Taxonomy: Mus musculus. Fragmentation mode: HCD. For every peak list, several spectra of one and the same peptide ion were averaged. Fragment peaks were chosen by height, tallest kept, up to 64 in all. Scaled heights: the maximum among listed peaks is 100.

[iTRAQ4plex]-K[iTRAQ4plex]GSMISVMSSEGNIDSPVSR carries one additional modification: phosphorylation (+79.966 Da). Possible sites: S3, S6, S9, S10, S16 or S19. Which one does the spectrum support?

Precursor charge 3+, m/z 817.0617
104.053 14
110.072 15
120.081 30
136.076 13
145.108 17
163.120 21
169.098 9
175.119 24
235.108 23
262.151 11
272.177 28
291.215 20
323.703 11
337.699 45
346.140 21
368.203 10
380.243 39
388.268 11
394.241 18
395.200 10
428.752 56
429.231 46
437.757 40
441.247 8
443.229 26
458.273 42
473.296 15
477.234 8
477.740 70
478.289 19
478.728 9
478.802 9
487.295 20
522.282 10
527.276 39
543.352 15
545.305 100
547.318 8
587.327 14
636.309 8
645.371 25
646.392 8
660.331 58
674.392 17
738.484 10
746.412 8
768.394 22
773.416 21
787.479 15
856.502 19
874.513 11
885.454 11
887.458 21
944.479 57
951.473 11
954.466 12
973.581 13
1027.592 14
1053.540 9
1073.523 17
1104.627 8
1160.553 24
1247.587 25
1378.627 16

b5++ at 443.229 and b5 at 885.454 will fit S3 but will not fit S6. Supporting ion data: b5++ at 443.229, y12 at 1247.587 and y13 at 1378.627. Fit: S3, not S9. The ion evidence from b5++ at 443.229, y11 at 1160.553 and y12 at 1247.587 matches a modified S3 and not a modification on S10. The modification is placed on S3, which gives [iTRAQ4plex]-K[iTRAQ4plex]GS[Phospho]MISVMSSEGNIDSPVSR.

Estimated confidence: very high, 99%
Ions assigned: 175.119 (y1), 262.151 (y2), 458.273 (y4), 545.305 (y5), 660.331 (y6), 773.416 (y7), 887.458 (y8), 944.479 (y9), 1073.523 (y10), 1160.553 (y11), 1247.587 (y12), 1378.627 (y13), 885.454 (b5), 443.229 (b5++), 441.247 (y4-NH3), 543.352 (b3-H3PO4), 272.177 (b3-H3PO4++), 674.392 (b4-H3PO4), 337.699 (b4-H3PO4++), 787.479 (b5-H3PO4), 394.241 (b5-H3PO4++), 874.513 (b6-H3PO4), 954.466 (b6-H2O), 437.757 (b6-H3PO4++), 477.740 (b6-H2O++), 973.581 (b7-H3PO4), 1053.540 (b7-H2O), 487.295 (b7-H3PO4++), 636.309 (b9-H2O++), 104.053 (immonium M), 145.108 (intact tag)